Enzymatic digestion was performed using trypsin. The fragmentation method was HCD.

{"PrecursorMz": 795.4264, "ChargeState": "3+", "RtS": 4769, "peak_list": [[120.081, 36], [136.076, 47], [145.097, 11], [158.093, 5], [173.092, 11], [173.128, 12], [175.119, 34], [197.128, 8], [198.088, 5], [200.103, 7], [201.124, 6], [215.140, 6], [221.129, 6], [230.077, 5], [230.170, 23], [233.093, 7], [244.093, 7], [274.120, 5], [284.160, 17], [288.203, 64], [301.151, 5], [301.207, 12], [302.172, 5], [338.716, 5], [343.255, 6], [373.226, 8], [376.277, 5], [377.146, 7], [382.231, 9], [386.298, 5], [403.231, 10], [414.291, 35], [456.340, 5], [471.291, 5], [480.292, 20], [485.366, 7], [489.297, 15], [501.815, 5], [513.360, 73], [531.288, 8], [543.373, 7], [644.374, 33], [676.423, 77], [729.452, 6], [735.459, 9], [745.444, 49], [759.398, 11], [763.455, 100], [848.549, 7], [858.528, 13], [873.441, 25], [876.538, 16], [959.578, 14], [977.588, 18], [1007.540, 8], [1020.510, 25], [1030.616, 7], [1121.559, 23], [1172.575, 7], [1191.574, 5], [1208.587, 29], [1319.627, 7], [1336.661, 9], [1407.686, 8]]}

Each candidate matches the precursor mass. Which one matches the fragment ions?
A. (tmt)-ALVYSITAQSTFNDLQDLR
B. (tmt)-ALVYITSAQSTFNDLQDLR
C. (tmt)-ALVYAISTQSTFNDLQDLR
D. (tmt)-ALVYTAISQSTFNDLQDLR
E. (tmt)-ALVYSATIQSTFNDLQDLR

Candidate A.

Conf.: 99%
Ions assigned: 175.119 y1; 288.203 y2; 403.231 y3; 531.288 y4; 644.374 y5; 759.398 y6; 873.441 y7; 1020.510 y8; 1121.559 y9; 1208.587 y10; 1336.661 y11; 1407.686 y12; 301.207 b1; 414.291 b2; 513.360 b3; 676.423 b4; 763.455 b5; 876.538 b6; 977.588 b7; 158.093 y1-NH3; 1191.574 y10-NH3; 1319.627 y11-NH3; 745.444 b5-H2O; 858.528 b6-H2O; 959.578 b7-H2O; 1030.616 b8-H2O; 386.298 a2; 485.366 a3; 735.459 a5; 848.549 a6; 145.097 internal TA-CO; 173.092 internal TA; 173.128 internal SI-CO; 197.128 internal IT-H2O; 200.103 internal AQ; 201.124 internal SI; 215.140 internal IT; 230.077 internal ND; 244.093 internal QD; 284.160 internal SIT-H2O; 301.151 internal TAQ; 302.172 internal SIT; 377.146 internal FND; 120.081 F immonium; 136.076 Y immonium; 230.170 whole tag